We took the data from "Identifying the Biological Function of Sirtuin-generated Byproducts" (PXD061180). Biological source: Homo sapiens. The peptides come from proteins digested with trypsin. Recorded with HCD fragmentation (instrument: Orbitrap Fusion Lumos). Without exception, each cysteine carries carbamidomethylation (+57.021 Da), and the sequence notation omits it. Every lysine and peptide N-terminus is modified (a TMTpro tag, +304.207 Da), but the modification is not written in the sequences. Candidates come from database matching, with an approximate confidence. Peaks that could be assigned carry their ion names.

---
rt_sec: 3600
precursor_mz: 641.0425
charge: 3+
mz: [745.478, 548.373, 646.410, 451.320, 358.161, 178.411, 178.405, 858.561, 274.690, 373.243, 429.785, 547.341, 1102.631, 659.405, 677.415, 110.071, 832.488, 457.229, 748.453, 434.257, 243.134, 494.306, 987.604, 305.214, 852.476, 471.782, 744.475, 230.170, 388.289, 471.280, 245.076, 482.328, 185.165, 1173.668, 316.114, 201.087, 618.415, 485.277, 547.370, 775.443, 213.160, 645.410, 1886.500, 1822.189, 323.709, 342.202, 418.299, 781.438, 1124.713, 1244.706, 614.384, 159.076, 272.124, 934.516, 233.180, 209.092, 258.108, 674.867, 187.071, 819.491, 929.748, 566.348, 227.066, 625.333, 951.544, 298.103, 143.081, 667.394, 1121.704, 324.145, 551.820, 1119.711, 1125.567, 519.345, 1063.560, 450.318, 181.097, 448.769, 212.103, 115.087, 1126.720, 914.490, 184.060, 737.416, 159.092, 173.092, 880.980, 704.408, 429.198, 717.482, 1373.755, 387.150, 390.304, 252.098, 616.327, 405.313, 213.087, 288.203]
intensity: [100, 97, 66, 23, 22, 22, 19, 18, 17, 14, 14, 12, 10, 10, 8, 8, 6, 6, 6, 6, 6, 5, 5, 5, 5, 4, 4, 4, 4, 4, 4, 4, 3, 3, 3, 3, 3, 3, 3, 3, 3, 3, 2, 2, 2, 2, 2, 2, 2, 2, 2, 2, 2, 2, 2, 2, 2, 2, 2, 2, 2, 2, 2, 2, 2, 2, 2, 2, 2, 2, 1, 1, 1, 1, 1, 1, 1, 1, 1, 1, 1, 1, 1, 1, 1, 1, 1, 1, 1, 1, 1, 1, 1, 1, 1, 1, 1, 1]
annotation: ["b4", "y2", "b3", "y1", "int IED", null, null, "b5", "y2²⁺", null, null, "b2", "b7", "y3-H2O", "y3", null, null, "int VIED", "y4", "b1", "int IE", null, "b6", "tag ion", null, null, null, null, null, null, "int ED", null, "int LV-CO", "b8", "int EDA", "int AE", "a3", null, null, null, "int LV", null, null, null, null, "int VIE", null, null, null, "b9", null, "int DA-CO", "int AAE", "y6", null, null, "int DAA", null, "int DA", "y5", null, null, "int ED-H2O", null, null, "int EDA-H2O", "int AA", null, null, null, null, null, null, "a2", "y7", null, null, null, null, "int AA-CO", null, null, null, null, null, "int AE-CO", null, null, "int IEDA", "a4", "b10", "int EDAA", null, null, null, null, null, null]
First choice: ELVVIEDAAEPK
Confidence: very strong, 99%
Modified residues: only the fixed ones
Elemental formula: C74[13C]14H147N15[15N]4O27
Explained intensity: 72%
Cleavages seen: 11 of 11
Source protein: Paralemmin-1 (PALM, O75781)
Species: Homo sapiens
Observed mass: 1920.106 Da
Termini: one end was not made by the enzyme
Residues whose order the peaks leave open: none